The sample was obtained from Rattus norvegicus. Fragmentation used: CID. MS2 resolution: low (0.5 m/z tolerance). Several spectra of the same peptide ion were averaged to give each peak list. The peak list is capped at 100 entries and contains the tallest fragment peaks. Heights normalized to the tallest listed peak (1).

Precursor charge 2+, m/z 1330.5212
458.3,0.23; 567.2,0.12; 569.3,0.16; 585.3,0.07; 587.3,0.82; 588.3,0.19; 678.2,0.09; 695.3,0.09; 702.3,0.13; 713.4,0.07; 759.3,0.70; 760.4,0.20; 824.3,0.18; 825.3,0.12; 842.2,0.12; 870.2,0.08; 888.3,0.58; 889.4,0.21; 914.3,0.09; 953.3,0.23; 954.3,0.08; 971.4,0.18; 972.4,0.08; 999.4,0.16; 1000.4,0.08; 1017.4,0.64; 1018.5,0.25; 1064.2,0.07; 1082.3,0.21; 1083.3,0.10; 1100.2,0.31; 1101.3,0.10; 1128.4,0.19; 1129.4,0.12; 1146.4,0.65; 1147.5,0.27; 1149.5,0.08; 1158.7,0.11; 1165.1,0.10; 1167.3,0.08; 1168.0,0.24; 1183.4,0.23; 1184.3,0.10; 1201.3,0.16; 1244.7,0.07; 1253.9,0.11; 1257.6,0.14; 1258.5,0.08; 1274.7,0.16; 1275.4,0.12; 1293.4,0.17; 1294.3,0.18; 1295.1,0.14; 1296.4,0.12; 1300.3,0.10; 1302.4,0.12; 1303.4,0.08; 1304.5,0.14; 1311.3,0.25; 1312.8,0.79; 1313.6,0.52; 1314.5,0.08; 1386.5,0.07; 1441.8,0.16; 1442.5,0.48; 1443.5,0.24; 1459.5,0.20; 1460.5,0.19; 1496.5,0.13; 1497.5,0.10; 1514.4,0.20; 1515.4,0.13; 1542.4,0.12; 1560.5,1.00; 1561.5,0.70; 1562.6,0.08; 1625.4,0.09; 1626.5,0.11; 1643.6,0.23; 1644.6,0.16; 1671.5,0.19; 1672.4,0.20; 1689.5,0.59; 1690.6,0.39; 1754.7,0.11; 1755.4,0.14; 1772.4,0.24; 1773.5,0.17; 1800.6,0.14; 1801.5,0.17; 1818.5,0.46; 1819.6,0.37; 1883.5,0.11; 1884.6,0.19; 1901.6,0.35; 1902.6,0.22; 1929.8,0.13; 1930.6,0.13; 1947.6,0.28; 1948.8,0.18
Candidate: GPGDEEQEEETQGQEEEGDEGEPR (confident)
Formula: C103H154N30O53
Monoisotopic mass: 2659.0277 Da
Intensity explained: 68%
Peaks accounted for: y14 (1560.5), y5 (587.3), y7 (759.3), y14 iso1 (1561.5), y10 (1146.4), y9 (1017.4), y15 (1689.5), y8 (888.3), y16 (1818.5), y15 iso1 (1690.6), y16 iso1 (1819.6), b17 (1901.6), b10 (1100.2), y17 (1947.6), y10 iso1 (1147.5), b12-H2O (1311.3), y9 iso1 (1018.5), b16 (1772.4), b11-H2O (1183.4), b9-H2O (953.3), y4 (458.3), b15 (1643.6), b17 iso1 (1902.6), y8 iso1 (889.4), b10-H2O (1082.3), y7 iso1 (760.4), y13 (1459.5), b14 (1514.4), y13 iso1 (1460.5), b17-NH3 (1884.6), y10-H2O (1128.4), y5 iso1 (588.3), b8-H2O (824.3), b9 (971.4), b16 iso1 (1773.5), y16-H2O iso1 (1801.5), b11 (1201.3), b15 iso1 (1644.6), y16-H2O (1800.6), b14-H2O (1496.5), y6 (702.3), b14 iso1 (1515.4), y10-H2O iso1 (1129.4), b6-H2O (567.2), b8 (842.2), b17-H2O (1883.5), b15-NH3 (1626.5), b10 iso1 (1101.3), b14-H2O iso1 (1497.5), b15-H2O (1625.4), y20^2 (1167.3), y8-H2O (870.2), b9 iso1 (972.4), b7 (713.4), b6 (585.3), b13 (1386.5)